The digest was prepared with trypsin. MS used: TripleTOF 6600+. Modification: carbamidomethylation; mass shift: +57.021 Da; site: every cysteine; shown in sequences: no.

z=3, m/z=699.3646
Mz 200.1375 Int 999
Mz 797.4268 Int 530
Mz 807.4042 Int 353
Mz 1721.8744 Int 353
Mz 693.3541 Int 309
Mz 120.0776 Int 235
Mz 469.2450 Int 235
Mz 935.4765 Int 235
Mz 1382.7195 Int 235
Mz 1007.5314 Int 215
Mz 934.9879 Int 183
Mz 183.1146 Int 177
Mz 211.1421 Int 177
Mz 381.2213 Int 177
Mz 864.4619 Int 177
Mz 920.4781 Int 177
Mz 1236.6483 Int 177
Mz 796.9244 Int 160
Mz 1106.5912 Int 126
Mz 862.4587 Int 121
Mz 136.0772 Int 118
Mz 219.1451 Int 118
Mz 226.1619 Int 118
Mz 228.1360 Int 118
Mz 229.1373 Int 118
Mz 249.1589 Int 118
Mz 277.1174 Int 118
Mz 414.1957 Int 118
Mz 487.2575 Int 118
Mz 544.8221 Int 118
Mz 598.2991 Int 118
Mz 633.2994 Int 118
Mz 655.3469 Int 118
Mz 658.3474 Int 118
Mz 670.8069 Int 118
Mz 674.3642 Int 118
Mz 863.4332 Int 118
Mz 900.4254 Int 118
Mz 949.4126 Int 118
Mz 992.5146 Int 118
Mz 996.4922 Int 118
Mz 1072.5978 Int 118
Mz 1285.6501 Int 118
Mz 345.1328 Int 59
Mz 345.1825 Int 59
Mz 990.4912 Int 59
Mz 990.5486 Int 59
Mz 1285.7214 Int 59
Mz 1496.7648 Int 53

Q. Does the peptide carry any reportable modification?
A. Negative.

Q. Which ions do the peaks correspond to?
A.
381.2213	y3
693.3541	y6
807.4042	y7
920.4781	y8
1007.5314	y9
1106.5912	y10
1382.7195	y12
796.9244	y14++
1721.8744	y15
934.9879	y16++
228.1360	b2
990.4912	b8
200.1375	a2
211.1421	internal PL
277.1174	internal FE
487.2575	internal LFEP

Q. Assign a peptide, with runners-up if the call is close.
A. NLFEPLFEVSINPQSHPK
Estimated probability: 0.99

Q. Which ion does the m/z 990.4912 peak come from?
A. Identity of m/z 990.4912: b8 - the first 8 residues (NLFEPLFE), charge 1+.